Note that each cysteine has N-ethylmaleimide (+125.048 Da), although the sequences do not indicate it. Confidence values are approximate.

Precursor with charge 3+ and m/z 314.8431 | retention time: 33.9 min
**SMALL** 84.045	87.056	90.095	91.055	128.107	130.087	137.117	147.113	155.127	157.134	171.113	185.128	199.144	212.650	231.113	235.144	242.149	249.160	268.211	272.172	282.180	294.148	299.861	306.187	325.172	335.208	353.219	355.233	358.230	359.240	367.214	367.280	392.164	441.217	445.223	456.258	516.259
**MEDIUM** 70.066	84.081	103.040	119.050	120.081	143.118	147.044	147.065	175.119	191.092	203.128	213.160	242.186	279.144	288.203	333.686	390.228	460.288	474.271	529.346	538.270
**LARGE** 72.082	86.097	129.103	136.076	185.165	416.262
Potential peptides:
1) YLKPFM[Oxidation]K (confidence 0.99)
Elemental formula: C46H71N9O10S
Calculated monoisotopic mass: 941.5045 Da
Precursor mass error: +3.2 ppm
Intensity explained: 50%
Taxon: Drosophila melanogaster
Neutral mass: 941.507 Da
Residues the ladder does not order: none
Explained peaks: 70.066: immonium P; 84.081: immonium K-NH3; 86.097: immonium L/I; 120.081: immonium F; 129.103: y1-H2O; 130.087: y1-NH3; 136.076: immonium Y; 147.113: y1; 203.128: b3++; 249.160: a2; 294.148: y2; 325.172: y5-NH3++; 333.686: y5++; 358.230: y6-CH4SO++; 390.228: y6++; 392.164: int PFM[Oxidation]; 441.217: y3; 474.271: y4-CH4SO; 538.270: y4

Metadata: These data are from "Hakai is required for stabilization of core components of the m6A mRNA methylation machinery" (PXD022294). The sample originates from Drosophila melanogaster. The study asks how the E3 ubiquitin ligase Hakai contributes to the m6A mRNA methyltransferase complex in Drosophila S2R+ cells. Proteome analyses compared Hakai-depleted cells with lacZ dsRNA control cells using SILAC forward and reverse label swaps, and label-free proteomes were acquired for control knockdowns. Sample conditions: strain: S2R+; material: cells; silac mix: Hakai knockdown (heavy) vs lacZ control knockdown (light), forward. Protease used: trypsin. Recorded with HCD fragmentation (instrument: Q Exactive Plus).